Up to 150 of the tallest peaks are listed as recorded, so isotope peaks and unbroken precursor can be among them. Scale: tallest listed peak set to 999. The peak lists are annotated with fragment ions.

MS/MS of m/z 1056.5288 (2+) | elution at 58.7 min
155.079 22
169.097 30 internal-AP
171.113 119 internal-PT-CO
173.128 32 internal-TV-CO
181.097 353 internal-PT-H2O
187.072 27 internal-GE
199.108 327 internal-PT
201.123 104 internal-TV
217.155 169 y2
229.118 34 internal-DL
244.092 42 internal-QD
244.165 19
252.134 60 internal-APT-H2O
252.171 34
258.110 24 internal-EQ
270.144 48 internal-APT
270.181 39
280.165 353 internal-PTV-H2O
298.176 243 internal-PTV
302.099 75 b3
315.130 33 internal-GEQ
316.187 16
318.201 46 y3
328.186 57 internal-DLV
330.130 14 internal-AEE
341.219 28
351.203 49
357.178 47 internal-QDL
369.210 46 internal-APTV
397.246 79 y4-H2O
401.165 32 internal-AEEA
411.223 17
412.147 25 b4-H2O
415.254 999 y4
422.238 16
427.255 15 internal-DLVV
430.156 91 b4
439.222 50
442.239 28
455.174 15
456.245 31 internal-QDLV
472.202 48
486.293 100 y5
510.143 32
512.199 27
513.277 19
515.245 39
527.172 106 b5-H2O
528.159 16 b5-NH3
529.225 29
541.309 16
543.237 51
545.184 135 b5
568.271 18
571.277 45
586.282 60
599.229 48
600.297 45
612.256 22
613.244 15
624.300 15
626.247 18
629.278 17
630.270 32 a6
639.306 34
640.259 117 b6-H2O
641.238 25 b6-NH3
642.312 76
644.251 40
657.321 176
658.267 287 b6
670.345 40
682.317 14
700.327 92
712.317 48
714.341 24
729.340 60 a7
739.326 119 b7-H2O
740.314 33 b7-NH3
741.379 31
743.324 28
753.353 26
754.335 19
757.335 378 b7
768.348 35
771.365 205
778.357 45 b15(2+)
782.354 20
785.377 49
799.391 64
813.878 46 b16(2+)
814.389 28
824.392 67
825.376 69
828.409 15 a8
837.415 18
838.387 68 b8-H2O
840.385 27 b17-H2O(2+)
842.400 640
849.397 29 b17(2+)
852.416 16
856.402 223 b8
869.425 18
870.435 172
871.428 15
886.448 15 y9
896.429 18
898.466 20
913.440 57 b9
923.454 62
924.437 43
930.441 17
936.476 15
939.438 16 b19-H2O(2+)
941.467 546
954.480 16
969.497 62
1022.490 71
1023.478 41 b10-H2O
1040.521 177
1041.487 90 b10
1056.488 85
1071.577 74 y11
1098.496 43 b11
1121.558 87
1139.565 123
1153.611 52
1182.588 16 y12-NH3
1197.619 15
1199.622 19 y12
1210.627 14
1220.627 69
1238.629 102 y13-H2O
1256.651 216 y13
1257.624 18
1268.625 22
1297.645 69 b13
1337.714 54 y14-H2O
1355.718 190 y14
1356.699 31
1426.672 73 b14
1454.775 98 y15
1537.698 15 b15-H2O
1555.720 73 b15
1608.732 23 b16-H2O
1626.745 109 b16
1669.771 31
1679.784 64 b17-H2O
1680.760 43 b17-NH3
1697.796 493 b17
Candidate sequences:
- DGEQDLVVGQGKAEEAAPTVV: 0.99
Modified residues: none
Calculated monoisotopic mass: 2111.0382 Da
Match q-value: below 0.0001
From protein: O-acetylhomoserine aminocarboxypropyltransferase (SMACR_02379, A0A8S8ZSU4)
Residues: 434-454
Taxon: Sordaria macrospora
Observed mass: 2111.043 Da
Order taken from the database: D1-E3

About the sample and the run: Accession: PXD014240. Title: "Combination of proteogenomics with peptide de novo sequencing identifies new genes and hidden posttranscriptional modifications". This one is from Sordaria macrospora. Sample details: strain: R19027 (wild type); genotype: wild type; genome: PRJNA391581; material: mycelium; time: 7 days; medium: BMM liquid medium; method: trypsin digestion, pH 8. The peptides result from digestion with trypsin.